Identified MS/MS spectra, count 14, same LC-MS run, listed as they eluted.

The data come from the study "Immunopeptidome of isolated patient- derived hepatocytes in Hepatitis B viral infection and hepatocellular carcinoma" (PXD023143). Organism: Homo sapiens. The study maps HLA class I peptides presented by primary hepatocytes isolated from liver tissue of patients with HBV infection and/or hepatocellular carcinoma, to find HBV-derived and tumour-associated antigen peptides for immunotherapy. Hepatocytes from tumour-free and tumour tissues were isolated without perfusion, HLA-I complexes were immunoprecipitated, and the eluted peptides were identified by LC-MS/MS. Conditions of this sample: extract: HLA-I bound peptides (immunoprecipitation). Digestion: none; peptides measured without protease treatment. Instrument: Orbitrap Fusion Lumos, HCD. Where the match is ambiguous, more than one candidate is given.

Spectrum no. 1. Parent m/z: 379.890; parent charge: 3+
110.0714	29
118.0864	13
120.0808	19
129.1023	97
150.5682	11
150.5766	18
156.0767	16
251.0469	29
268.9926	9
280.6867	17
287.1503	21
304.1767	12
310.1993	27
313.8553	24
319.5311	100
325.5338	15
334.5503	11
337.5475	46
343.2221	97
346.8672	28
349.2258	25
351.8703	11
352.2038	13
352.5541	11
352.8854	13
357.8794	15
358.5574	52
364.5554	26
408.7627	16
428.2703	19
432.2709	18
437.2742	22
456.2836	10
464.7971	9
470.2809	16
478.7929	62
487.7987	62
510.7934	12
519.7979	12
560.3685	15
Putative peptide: FRKKQKGM(ox)V
Posterior probability: 0.99
Peaks accounted for: 118.0864 is y1, 120.0808 is imm. F, 280.6867 is b4^2, 287.1503 is b2-NH3, 304.1767 is b2, 358.5574 is prec-CH4SO^3, 408.7627 is b6^2, 428.2703 is b7-H2O^2, 432.2709 is b3, 437.2742 is b7^2, 510.7934 is b8^2, 560.3685 is b4

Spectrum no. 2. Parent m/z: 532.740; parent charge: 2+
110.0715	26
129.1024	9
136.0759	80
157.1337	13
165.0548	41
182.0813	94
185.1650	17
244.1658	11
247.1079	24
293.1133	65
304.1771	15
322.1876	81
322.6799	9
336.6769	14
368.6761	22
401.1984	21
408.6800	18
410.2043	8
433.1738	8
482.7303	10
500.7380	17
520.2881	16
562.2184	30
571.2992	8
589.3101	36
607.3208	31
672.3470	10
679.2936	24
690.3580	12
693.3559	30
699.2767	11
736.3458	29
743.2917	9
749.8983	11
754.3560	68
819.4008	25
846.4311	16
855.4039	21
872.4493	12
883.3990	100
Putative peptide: ALHPTSM(ox)EY
Posterior probability: 0.99
Peaks accounted for: 110.0715 is imm. H, 136.0759 is imm. Y, 157.1337 is a2, 182.0813 is y1, 293.1133 is y2-H2O, 304.1771 is b3-H2O, 322.1876 is b3, 368.6761 is b7-H2O^2, 433.1738 is int(PTSM(ox)), 500.7380 is prec-CH4SO^2, 520.2881 is b5, 562.2184 is int(PTSM(ox)E), 589.3101 is b6-H2O, 607.3208 is b6, 679.2936 is y6-CH4SO, 690.3580 is b7-CH4SO, 736.3458 is b7-H2O, 743.2917 is y6, 754.3560 is b7, 819.4008 is b8-CH4SO, 855.4039 is a8, 883.3990 is b8

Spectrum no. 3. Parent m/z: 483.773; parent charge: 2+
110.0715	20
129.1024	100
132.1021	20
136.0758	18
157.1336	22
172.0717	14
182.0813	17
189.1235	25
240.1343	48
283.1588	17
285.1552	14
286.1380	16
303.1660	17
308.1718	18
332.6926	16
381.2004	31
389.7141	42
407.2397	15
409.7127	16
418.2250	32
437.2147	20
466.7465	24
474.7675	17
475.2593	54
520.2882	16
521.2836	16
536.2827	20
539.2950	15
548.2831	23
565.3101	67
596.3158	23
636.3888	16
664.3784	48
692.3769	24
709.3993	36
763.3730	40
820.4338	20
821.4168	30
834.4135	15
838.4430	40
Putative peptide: KELGHVNGL
Posterior probability: 0.99
Peaks accounted for: 110.0715 is imm. H, 132.1021 is y1, 172.0717 is int(NG), 189.1235 is y2, 240.1343 is b2-H2O, 283.1588 is b5^2, 285.1552 is y3-H2O, 286.1380 is y3-NH3, 303.1660 is y3, 308.1718 is int(LGH), 332.6926 is b6^2, 381.2004 is b7-NH3^2, 389.7141 is b7^2, 407.2397 is int(LGHV), 409.7127 is b8-NH3^2, 418.2250 is b8^2, 437.2147 is int(ELGH), 474.7675 is prec-H2O^2, 475.2593 is prec-NH3^2, 539.2950 is y5, 548.2831 is b5-NH3, 565.3101 is b5, 596.3158 is y6, 664.3784 is b6, 692.3769 is y7-NH3, 709.3993 is y7, 820.4338 is y8-H2O, 821.4168 is y8-NH3, 838.4430 is y8

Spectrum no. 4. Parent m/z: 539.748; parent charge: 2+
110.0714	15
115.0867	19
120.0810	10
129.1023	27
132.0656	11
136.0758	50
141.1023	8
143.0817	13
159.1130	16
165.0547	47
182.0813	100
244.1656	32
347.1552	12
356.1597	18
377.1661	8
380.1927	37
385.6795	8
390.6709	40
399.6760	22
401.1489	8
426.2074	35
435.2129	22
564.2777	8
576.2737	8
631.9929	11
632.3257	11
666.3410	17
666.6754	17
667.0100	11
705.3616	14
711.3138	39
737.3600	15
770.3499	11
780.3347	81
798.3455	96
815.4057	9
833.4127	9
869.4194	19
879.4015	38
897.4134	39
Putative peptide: IEHPSM(ox)SVY
Posterior probability: 0.99
Peaks accounted for: 110.0714 is imm. H, 136.0758 is imm. Y, 182.0813 is y1, 347.1552 is b6-H2O^2, 356.1597 is b6^2, 380.1927 is b3, 390.6709 is b7-H2O^2, 399.6760 is b7^2, 564.2777 is b5, 711.3138 is b6, 770.3499 is a7, 780.3347 is b7-H2O, 798.3455 is b7, 833.4127 is b8-CH4SO, 869.4194 is a8, 879.4015 is b8-H2O, 897.4134 is b8

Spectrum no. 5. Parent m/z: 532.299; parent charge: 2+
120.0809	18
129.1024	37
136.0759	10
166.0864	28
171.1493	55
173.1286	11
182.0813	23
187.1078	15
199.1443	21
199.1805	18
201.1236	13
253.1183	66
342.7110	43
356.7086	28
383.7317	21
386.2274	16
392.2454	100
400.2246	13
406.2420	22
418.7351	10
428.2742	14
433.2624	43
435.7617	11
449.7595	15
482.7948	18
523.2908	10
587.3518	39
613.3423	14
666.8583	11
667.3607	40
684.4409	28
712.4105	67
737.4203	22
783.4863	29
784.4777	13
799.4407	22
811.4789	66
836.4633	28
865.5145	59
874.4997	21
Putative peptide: RQKEAVVSF
Posterior probability: 0.99
Peaks accounted for: 120.0809 is imm. F, 166.0864 is y1, 253.1183 is y2, 356.7086 is b6^2, 406.2420 is b7^2, 449.7595 is b8^2, 523.2908 is prec-H2O^2, 613.3423 is b5, 712.4105 is b6, 783.4863 is a7, 811.4789 is b7

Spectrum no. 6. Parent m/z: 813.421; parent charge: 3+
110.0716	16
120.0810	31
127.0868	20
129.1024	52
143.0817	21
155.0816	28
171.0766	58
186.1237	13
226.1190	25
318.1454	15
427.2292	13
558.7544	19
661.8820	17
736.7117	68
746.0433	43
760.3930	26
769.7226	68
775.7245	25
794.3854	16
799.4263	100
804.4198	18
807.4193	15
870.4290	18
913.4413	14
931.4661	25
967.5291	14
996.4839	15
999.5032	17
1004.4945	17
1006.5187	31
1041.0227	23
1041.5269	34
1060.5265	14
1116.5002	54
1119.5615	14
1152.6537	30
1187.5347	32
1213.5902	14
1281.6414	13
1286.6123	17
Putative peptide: VEGAREVEMDAVGKDGRVISHAI
Posterior probability: 0.90
Peaks accounted for: 110.0716 is imm. H, 427.2292 is y4, 558.7544 is b10^2, 661.8820 is y13^2, 807.4193 is prec-H2O^3, 870.4290 is b8, 967.5291 is y9, 1006.5187 is b19^2, 1041.0227 is b20-H2O^2, 1041.5269 is y19^2, 1116.5002 is b10, 1152.6537 is y11, 1187.5347 is b11, 1286.6123 is b12

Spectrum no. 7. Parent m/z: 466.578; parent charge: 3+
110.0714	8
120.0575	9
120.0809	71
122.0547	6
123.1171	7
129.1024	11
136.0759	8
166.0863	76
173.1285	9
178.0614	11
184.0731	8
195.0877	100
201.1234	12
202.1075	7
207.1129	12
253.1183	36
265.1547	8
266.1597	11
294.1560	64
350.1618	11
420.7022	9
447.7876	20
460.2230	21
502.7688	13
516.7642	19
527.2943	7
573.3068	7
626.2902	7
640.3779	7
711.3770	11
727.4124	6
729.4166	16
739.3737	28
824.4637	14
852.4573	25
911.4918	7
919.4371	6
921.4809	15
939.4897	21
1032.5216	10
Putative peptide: GHVPDQREIISF
Posterior probability: 0.99
Peaks accounted for: 110.0714 is imm. H, 120.0809 is imm. F, 166.0863 is y1, 173.1285 is int(IS-CO), 195.0877 is b2, 201.1234 is int(IS), 253.1183 is y2, 266.1597 is a3, 294.1560 is b3, 460.2230 is b8^2, 516.7642 is b9^2, 527.2943 is int(QREI), 573.3068 is b10^2, 626.2902 is int(PDQRE), 739.3737 is int(PDQREI), 919.4371 is b8, 1032.5216 is b9

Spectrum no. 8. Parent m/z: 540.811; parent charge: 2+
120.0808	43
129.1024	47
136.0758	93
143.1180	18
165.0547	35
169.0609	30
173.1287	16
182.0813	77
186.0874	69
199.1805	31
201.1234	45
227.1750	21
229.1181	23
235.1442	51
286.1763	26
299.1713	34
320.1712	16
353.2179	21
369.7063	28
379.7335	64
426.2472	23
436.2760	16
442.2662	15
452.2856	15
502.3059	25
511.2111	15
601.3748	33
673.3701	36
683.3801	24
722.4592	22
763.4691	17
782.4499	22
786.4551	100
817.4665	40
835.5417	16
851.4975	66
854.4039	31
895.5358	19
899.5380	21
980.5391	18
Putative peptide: GQLVKM(ox)LLY
Posterior probability: 0.99
Peaks accounted for: 136.0758 is imm. Y, 169.0609 is b2-NH3, 182.0813 is y1, 186.0874 is b2, 299.1713 is b3, 502.3059 is int(KM(ox)LL), 673.3701 is b6, 683.3801 is y5, 722.4592 is b7-CH4SO, 782.4499 is y6, 786.4551 is b7, 835.5417 is b8-CH4SO, 895.5358 is y7, 899.5380 is b8

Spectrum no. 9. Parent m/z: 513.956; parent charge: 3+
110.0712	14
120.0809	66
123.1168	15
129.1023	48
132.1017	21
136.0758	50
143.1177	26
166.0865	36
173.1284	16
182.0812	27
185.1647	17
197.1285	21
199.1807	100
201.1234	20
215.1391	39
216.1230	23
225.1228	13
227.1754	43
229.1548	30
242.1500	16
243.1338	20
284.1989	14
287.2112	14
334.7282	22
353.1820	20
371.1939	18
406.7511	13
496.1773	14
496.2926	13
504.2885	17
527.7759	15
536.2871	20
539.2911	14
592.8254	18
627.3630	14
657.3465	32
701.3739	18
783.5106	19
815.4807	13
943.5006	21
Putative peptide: LLEIQLEHAKQAF
Posterior probability: 0.99
Peaks accounted for: 110.0712 is imm. H, 120.0809 is imm. F, 166.0865 is y1, 199.1807 is a2, 227.1754 is b2, 353.1820 is int(EIQ-H2O), 371.1939 is int(EIQ), 536.2871 is y9^2, 592.8254 is y10^2, 657.3465 is y11^2, 701.3739 is y6, 943.5006 is y8

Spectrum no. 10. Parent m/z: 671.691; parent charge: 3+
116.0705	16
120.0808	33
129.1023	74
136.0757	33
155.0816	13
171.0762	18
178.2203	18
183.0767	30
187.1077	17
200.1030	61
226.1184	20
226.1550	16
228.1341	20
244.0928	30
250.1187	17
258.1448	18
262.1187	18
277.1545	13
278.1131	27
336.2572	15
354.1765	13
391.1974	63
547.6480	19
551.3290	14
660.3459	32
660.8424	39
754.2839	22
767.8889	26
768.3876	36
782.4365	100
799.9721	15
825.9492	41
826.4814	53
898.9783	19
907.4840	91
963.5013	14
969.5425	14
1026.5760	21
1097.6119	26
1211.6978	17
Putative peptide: AQYSPQQLAGKRIGVFSY
Posterior probability: 0.90
Peaks accounted for: 120.0808 is imm. F, 136.0757 is imm. Y, 183.0767 is b2-NH3, 200.1030 is b2, 354.1765 is int(PQQ), 391.1974 is int(GVFS), 782.4365 is y14^2, 825.9492 is y15^2, 898.9783 is y16-NH3^2, 907.4840 is y16^2, 1026.5760 is y9, 1097.6119 is y10

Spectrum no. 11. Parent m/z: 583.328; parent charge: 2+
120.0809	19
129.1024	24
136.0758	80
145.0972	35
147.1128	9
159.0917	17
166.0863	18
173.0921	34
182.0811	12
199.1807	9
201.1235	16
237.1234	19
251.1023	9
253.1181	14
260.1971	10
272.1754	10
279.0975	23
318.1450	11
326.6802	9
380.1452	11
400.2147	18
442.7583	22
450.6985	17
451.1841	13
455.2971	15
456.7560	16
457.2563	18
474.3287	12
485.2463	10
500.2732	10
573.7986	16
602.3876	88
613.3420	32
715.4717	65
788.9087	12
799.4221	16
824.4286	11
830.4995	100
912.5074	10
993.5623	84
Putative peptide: ATYDLGATLLK
Posterior probability: 0.99
Peaks accounted for: 129.1024 is y1-H2O, 136.0758 is imm. Y, 145.0972 is a2, 147.1128 is y1, 173.0921 is b2, 251.1023 is int(YD-CO), 260.1971 is y2, 279.0975 is int(YD), 318.1450 is b3-H2O, 380.1452 is int(TYD), 451.1841 is b4, 474.3287 is y4, 602.3876 is y6, 715.4717 is y7, 830.4995 is y8, 993.5623 is y9

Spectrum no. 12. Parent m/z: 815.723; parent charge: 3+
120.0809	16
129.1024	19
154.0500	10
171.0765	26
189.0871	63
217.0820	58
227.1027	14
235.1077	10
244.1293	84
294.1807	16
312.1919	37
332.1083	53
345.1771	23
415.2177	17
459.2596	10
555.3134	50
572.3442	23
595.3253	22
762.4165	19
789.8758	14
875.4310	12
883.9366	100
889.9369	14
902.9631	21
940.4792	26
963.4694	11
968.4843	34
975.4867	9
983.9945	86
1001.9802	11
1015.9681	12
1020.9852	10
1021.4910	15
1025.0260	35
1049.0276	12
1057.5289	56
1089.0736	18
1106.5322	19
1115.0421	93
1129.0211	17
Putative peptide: SEDFSLPAYMDRRDHPLPEVA
Posterior probability: 0.90
Peaks accounted for: 120.0809 is imm. F, 189.0871 is a2, 217.0820 is b2, 227.1027 is int(PE), 235.1077 is int(FS), 332.1083 is b3, 415.2177 is y4, 595.3253 is y10^2, 762.4165 is y7, 875.4310 is y15-NH3^2, 883.9366 is y15^2, 940.4792 is y16^2, 975.4867 is y17-NH3^2, 983.9945 is y17^2, 1015.9681 is b17^2, 1057.5289 is y18^2, 1106.5322 is y19-NH3^2, 1115.0421 is y19^2, 1129.0211 is b19^2

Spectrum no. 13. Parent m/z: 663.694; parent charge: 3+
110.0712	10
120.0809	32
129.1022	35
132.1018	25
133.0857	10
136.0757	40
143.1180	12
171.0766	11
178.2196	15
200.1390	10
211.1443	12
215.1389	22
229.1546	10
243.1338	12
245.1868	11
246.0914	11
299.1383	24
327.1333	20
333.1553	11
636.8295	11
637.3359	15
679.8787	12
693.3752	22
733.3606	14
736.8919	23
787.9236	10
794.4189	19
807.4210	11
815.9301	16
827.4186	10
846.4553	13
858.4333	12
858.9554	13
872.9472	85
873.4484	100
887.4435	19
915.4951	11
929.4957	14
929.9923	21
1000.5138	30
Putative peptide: LESDRKEPLFGISTGNLI
Posterior probability: 0.90
Peaks accounted for: 120.0809 is imm. F, 132.1018 is y1, 215.1389 is a2, 243.1338 is b2, 245.1868 is y2, 636.8295 is b11^2, 637.3359 is b11^2 iso1, 693.3752 is b12^2, 736.8919 is b13^2, 807.4210 is b15-NH3^2, 815.9301 is b15^2, 858.4333 is b7, 872.9472 is b16^2, 873.4484 is b16^2 iso1, 929.4957 is b17^2, 929.9923 is b17^2 iso1

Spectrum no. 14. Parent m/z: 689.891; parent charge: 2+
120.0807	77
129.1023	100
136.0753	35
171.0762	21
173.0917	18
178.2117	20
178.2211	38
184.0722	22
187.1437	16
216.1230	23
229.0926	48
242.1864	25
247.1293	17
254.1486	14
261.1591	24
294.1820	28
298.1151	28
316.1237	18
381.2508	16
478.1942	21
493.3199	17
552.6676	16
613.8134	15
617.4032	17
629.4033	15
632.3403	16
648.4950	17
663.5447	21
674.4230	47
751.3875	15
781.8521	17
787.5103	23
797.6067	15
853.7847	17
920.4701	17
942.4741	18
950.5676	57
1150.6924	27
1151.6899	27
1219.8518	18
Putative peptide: NNSLYLGPILKF
Posterior probability: 0.99
Peaks accounted for: 120.0807 is imm. F, 136.0753 is imm. Y, 229.0926 is b2, 294.1820 is y2, 298.1151 is b3-H2O, 316.1237 is b3, 381.2508 is int(LGPI), 617.4032 is y5, 674.4230 is y6, 787.5103 is y7, 950.5676 is y8, 1150.6924 is y10, 1151.6899 is y10 iso1